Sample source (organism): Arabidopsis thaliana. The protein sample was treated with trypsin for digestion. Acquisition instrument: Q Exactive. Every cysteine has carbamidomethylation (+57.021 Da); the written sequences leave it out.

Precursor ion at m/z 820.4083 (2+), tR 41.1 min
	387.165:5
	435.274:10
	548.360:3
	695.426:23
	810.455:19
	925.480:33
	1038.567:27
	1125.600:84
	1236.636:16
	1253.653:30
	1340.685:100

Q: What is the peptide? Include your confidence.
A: {"NGQSQSLDDFLFLR": "secure, 99%"}

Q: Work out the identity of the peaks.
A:
| m/z | ion |
|---|---|
| 1340.685 | y11+ |
| 1125.600 | y9+ |
| 925.480 | y7+ |
| 1253.653 | y10+ |
| 1038.567 | y8+ |
| 695.426 | y5+ |
| 810.455 | y6+ |
| 1236.636 | y10-NH3+ |
| 435.274 | y3+ |
| 387.165 | b4+ |
| 548.360 | y4+ |

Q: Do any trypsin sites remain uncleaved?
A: Count: 0.

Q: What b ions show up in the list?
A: b4.